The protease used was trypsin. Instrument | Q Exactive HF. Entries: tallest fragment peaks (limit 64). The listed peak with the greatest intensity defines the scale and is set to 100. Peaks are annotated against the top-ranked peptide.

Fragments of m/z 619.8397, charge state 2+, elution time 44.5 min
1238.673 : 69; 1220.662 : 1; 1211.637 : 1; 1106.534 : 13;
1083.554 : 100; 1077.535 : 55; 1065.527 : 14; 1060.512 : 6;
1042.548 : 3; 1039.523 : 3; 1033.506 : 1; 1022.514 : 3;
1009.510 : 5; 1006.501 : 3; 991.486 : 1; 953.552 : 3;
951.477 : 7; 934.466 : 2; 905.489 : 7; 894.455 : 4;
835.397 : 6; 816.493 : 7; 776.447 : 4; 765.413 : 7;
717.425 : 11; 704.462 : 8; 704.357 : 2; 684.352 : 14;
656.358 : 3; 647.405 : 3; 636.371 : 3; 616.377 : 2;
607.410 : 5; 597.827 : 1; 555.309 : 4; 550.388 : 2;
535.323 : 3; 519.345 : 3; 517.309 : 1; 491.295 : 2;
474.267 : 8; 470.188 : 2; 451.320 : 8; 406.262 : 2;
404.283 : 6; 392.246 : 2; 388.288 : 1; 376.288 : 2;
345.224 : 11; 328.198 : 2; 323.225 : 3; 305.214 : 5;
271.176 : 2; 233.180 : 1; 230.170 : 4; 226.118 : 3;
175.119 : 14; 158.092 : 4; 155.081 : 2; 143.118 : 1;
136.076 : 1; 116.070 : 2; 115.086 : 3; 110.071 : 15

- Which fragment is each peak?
  175.119 is y1 +R, 345.224 is y3 +GL, 474.267 is y4 +E, 704.357 is y6 +TE, 835.397 is y7 +M, 404.283 is b1 +(+304.21)-V, 535.323 is b2 +M, 636.371 is b3 +T, 765.413 is b4 +E, 894.455 is b5 +E, 951.477 is b6 +G, 158.092 is y1-NH3, 271.176 is y2-NH3, 328.198 is y3-NH3, 517.309 is b2-H2O, 376.288 is a1, 1238.673 is precursor, 305.214 is cleaved tag

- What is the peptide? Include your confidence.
  (+304.21)-VMTEEGLR (confidence 99%)

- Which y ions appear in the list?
  y1, y3, y4, y6 and y7.